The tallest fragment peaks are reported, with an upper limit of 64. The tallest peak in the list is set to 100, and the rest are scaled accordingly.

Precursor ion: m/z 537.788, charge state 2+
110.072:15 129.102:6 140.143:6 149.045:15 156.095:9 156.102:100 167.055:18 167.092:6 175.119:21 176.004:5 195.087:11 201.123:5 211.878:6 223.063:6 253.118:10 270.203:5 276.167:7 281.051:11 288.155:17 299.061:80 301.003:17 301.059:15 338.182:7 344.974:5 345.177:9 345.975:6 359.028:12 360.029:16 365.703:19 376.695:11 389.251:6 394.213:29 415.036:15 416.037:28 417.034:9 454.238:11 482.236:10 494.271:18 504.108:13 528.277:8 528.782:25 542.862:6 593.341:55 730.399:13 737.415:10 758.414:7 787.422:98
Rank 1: SK(+72.02)GHGFITR
Certainty: 90%
Competing matches: nothing close
Formula: C47H75N15O14 | Share of listed intensity explained: 44% | Cleavages seen: 7 of 8 | Source protein: Cold shock domain-containing protein CG9705 (LOC113214863, A0A6J1T9A1) | Measured neutral mass: 1073.561 Da
What each peak is:
y1: 175.119
y2: 276.167
y3: 389.251
y5: 593.341
y6: 730.399
y6^2: 365.703
y7: 787.422
y7^2: 394.213
y8^2: 494.271
b2: 288.155
b3: 345.177
b4: 482.236
a4: 454.238
precursor-H2O^2: 528.782
internal GH-CO: 167.092
internal GH: 195.087
immonium H: 110.072

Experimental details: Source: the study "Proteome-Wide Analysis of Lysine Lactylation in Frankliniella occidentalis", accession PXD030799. The sample was taken from Frankliniella sp. BIOUG14947-G11. Experimental condition: material: whole insect; extract: anti-lactyllysine immunoaffinity enrichment. Protease used: trypsin. Peptides were fragmented with HCD and the spectra were recorded on Q Exactive HF.